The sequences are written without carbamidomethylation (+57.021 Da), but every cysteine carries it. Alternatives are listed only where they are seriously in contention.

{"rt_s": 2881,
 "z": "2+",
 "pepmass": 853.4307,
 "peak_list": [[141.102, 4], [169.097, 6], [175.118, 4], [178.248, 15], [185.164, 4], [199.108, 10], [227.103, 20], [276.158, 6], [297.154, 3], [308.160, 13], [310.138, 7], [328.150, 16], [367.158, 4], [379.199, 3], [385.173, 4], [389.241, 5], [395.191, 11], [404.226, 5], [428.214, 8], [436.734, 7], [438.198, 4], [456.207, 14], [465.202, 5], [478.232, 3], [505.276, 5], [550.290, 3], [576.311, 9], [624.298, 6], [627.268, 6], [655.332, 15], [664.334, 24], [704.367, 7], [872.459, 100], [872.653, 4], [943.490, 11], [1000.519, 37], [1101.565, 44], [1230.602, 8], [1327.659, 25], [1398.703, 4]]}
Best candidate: (-17.03)-QVPAPETGAPAQATGATR
Confidence: firm, 99%
Not ruled out: n/a
Modified residues: cyclisation to pyroglutamate on the N-terminus
Monoisotopic mass: 1704.8431 Da
Precursor error: +2.2 ppm
Explained intensity: 87%
Bonds covered: 12 of 17
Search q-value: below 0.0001
Assigned peaks: 141.102 [PA-CO internal]; 169.097 [PA internal]; 175.118 [y1]; 199.108 [PE-CO internal]; 227.103 [PE internal]; 297.154 [PAQ internal]; 308.160 [b3]; 310.138 [PET-H2O internal]; 328.150 [PET internal]; 379.199 [b4]; 385.173 [PETG internal]; 395.191 [PAPE internal]; 404.226 [y4]; 428.214 [y9-NH3^2]; 436.734 [y9^2]; 456.207 [PETGA internal]; 505.276 [y5]; 576.311 [y6]; 655.332 [y14-H2O^2]; 664.334 [y14^2]; 704.367 [y7]; 872.459 [y9]; 943.490 [y10]; 1000.519 [y11]; 1101.565 [y12]; 1230.602 [y13]; 1327.659 [y14]; 1398.703 [y15]

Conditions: Organism of origin: Moorella thermoacetica ATCC 39073. Sample details: strain: ATCC 39073. Proteins were cut into peptides with trypsin. Instrument: Orbitrap Fusion Lumos, HCD.